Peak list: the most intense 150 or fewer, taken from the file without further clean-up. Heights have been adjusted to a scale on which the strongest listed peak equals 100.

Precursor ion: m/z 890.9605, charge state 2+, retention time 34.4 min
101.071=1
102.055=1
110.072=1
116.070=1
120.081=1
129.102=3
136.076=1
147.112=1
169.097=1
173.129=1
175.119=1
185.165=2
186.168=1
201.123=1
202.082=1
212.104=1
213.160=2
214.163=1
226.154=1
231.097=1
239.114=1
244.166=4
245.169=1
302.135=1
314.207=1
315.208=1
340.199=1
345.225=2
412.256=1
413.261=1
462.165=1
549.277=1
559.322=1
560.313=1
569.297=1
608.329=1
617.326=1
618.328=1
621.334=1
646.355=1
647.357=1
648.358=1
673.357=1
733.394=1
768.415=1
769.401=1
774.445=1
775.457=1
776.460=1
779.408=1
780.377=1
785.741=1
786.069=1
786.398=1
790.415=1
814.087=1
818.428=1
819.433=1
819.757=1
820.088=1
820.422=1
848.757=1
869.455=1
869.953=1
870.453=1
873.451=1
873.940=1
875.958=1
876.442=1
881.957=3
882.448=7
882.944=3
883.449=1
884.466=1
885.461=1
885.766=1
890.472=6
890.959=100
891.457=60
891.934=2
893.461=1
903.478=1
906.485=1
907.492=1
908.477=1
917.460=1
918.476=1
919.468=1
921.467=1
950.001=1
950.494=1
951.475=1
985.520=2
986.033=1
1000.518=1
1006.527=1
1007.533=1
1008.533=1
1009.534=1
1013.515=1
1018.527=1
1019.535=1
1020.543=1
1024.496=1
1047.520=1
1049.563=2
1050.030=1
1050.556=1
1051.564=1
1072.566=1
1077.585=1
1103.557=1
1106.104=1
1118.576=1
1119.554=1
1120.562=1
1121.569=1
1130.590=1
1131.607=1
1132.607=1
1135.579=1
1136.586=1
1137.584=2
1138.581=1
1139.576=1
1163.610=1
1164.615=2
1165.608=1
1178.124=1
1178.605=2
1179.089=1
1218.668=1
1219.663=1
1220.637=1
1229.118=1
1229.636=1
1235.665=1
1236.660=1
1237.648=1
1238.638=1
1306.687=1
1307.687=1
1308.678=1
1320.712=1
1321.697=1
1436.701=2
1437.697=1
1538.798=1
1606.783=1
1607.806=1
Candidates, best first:
#1 NSNQGVSGLRFFELGR: high, 90%
Modified residues: none
Elemental formula: C77H121N25O24
Calculated mass: 1779.9016 Da
Precursor error: +2.7 ppm
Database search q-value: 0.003
Species: Akkermansia muciniphila
Observed mass: 1779.906 Da
Annotation: [(890.96, "prec++"), (891.46, "prec++ isotope"), (882.45, "prec-NH3++"), (882.94, "prec-NH3++ isotope"), (881.96, "prec-H2O++"), (985.52, "a10+"), (1164.62, "y10-NH3+"), (345.23, "y3+"), (1436.70, "b13+"), (175.12, "y1+"), (1320.71, "y12-NH3+"), (907.49, "y7-NH3+"), (1437.70, "b13+ isotope"), (768.42, "y6+"), (1077.59, "y9-NH3+"), (1020.54, "y8-NH3+"), (120.08, "imm(F)"), (906.49, "y7-H2O+"), (1606.78, "b15+"), (790.42, "y14++"), (1013.52, "b10+"), (202.08, "b2+"), (883.45, "prec-NH3++ 2nd isotope"), (1163.61, "y10-H2O+"), (621.33, "y5+"), (101.07, "imm(Q)"), (102.06, "imm(E)"), (733.39, "y13++")]

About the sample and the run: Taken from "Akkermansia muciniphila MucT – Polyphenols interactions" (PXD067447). The specimen is from Akkermansia muciniphila ATCC BAA-835. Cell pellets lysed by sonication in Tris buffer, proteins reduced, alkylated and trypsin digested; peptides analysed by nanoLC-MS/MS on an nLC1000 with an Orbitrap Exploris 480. Recorded for this sample: strain: MucT (ATCC BAA-835); material: cells; medium: basal medium; treatment: vehicle control; time: 21 h. The proteins were cleaved with trypsin. The instrument in this experiment was Orbitrap Exploris 480; ions were fragmented by HCD.